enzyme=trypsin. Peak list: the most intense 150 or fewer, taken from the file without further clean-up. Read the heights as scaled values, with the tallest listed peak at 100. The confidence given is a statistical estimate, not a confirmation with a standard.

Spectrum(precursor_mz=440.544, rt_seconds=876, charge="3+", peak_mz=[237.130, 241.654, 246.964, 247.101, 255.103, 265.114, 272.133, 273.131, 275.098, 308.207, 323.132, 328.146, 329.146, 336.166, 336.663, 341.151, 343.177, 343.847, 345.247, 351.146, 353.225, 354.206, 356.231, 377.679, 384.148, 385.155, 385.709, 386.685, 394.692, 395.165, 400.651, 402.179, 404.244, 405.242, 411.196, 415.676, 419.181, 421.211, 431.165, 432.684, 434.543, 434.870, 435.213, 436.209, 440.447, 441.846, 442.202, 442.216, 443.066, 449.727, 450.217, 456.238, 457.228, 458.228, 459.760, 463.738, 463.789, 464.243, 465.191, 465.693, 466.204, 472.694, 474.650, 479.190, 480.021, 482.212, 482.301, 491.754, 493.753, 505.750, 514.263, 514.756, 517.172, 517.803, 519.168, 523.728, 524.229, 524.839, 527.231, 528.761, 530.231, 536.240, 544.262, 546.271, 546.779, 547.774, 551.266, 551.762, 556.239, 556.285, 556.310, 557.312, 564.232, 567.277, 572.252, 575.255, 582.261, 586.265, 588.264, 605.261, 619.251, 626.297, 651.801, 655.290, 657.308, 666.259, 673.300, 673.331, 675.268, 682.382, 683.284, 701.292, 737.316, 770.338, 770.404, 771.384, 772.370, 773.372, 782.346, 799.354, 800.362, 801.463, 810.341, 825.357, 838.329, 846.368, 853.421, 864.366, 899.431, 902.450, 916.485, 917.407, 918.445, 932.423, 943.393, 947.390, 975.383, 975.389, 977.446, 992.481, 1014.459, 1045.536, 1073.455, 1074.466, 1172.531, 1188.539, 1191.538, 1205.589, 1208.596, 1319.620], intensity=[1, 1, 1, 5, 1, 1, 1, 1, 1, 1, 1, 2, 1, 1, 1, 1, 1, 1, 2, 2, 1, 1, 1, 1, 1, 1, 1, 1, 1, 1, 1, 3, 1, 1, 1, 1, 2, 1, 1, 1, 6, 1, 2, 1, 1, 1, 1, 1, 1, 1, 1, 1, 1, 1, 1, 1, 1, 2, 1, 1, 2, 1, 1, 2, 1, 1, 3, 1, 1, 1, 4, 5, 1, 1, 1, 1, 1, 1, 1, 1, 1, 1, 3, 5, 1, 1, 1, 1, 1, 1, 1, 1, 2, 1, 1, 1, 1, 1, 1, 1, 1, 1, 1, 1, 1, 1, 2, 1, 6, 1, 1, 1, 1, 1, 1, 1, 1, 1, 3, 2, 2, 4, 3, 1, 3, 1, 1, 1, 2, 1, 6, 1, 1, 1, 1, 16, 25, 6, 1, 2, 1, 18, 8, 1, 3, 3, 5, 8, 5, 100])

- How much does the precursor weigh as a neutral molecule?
  1318.610 Da, calculated as (m/z − 1.00728) × 3.

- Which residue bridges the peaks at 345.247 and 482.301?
  Gap: 137.054 | Match: histidine (H) | Residue mass: 137.059

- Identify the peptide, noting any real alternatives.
  (-17.03)-QYEDRYHVVK - 99%

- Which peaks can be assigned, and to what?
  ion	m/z
y4++	241.654
a2	247.101
b2	275.098
y3	345.247
p-H2O+++	434.543
p-NH3+++	434.870
internal RYH	457.228
internal RYH isotope	458.228
b7-H2O++	479.190
y4	482.301
y8-H2O++	514.263
y8-NH3++	514.756
b4	519.168
internal YEDR	564.232
internal DRYH	572.252
b5	675.268
y6	801.463
b6	838.329
y7	916.485
a7	947.390
b7	975.389
y8	1045.536
y9	1208.596
p	1319.620

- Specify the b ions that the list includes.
  b2, b4, b5, b6 and b7.

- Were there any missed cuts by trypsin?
  1, C-terminal to R5.